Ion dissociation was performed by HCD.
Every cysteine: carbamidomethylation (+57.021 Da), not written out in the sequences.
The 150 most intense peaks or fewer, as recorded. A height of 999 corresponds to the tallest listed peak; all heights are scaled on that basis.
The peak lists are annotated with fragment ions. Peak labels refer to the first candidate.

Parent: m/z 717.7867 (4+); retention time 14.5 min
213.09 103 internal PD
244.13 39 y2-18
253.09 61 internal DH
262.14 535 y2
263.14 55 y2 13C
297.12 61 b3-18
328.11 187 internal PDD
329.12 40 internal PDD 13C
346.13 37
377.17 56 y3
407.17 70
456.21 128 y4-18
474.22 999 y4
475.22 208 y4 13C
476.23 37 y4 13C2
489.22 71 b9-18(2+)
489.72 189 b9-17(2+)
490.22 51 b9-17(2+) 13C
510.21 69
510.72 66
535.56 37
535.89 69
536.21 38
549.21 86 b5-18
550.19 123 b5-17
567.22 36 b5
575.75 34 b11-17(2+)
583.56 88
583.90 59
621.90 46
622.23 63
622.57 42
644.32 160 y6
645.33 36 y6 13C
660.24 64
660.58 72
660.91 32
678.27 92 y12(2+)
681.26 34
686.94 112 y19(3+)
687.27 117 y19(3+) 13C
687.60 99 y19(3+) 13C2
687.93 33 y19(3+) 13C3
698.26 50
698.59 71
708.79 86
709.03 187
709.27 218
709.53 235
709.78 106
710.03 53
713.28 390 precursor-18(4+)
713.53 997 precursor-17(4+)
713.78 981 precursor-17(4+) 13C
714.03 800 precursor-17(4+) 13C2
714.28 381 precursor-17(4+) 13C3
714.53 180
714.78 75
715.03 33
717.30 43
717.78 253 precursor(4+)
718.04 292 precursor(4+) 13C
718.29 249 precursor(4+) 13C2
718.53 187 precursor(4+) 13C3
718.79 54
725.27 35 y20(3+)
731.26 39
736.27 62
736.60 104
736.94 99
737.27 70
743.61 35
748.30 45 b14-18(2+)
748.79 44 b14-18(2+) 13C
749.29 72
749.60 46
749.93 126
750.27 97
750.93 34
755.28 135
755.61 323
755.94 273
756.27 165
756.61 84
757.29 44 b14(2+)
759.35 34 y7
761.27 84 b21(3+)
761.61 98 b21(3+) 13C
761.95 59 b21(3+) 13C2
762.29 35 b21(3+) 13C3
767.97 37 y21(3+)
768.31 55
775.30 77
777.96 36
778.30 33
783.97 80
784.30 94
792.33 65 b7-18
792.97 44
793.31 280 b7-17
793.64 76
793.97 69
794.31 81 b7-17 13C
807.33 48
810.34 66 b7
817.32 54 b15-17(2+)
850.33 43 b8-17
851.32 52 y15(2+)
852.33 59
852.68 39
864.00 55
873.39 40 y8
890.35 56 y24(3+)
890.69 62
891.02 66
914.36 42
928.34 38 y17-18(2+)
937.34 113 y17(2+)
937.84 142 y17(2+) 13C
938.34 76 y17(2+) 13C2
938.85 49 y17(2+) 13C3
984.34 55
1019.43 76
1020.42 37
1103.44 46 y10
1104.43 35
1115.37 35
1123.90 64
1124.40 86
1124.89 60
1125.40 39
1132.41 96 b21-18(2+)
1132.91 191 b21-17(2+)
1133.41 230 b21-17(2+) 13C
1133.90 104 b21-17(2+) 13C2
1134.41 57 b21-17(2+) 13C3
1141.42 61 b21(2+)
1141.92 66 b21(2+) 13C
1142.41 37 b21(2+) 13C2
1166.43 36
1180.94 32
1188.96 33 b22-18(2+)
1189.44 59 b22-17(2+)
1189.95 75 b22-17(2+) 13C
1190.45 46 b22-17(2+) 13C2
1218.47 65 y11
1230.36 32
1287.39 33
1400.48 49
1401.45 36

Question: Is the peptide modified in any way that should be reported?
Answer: None.

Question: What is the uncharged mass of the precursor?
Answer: It is 2867.118 Da, since (m/z − 1.00728) × 4 gives that value.

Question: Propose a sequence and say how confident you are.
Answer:
1) QADHDKDGKGDACDHDDDNDGIPDDK (prob. 0.99)

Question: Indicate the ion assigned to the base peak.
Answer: m/z 474.22, ion y4, the last 4 residues (PDDK), charge 1+.

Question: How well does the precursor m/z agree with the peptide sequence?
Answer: The mass error is +0.2 ppm, as the calculated m/z is 717.7866.

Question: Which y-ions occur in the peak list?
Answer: y2, y3, y4, y6, y7, y8, y10, y11, y12, y15, y17, y19, y20, y21 and y24.

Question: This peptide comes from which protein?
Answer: Thrombospondin-1 (THBS1, P07996), residues 882 to 907.